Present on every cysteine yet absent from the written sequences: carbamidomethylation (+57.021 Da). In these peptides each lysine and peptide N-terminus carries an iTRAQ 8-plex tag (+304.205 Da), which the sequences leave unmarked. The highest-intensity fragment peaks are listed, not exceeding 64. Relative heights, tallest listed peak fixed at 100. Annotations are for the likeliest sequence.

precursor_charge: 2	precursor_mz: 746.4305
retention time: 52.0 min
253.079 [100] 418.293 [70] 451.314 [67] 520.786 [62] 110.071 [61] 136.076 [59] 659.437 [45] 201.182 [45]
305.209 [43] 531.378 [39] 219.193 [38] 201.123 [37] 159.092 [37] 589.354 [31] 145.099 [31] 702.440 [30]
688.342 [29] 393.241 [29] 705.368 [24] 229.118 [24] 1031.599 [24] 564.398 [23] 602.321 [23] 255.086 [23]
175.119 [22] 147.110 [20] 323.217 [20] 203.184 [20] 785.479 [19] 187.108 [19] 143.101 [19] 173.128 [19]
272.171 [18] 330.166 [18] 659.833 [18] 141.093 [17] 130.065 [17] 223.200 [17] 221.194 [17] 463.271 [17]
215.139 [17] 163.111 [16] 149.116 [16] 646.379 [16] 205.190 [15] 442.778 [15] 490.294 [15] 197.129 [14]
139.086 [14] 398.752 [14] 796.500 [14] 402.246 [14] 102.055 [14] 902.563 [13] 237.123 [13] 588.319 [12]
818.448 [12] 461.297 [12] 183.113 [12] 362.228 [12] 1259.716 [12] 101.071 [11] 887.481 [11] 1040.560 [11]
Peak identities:
b1 362.228
b2 490.294
b3 589.354
b4 702.440
b6 902.563
b7 1031.599
b9 1259.716
y1-H2O 102.055
y2-H2O 215.139
y3-H2O 330.166
b5-H2O 785.479
imm Q 101.071
intact tag 305.209
What it could be:
1) GQVITVEIDLT | likely
Precursor neutral mass: 1490.846 Da

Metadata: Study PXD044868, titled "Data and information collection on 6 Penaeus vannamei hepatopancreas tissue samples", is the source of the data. Sample origin: Penaeus vannamei. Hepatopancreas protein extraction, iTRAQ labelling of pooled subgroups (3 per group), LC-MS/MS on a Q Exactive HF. Digested with trypsin. MS/MS acquired on Q Exactive HF.